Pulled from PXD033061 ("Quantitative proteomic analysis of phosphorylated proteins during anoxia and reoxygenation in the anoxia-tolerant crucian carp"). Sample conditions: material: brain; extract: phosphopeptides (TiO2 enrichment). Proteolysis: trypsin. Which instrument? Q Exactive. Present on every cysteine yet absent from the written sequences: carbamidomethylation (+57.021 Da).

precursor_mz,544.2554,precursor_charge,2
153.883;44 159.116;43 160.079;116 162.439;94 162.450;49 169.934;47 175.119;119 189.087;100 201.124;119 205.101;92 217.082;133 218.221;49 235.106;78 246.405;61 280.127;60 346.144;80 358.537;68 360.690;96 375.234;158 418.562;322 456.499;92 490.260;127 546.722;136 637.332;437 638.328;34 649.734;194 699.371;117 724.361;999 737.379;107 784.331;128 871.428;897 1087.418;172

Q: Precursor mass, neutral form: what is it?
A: 1086.496 Da. Working: subtract the proton mass 1.00728 from the m/z, then multiply by 2.

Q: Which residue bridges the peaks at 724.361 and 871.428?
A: The gap comes to 147.067. The residue that fits is phenylalanine (F), residue mass 147.068.

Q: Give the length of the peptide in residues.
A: The peptide has 9 residues.

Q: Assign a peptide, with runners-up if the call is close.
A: DTFSFDSIR
Confidence: confident, 99%

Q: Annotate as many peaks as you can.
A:
| m/z | ion |
|---|---|
| 175.119 | y1 |
| 189.087 | a2 |
| 201.124 | internal-SI |
| 217.082 | b2 |
| 235.106 | internal-FS |
| 375.234 | y3 |
| 490.260 | y4 |
| 637.332 | y5 |
| 724.361 | y6 |
| 871.428 | y7 |

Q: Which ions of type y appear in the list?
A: y1, y3, y4, y5, y6 and y7.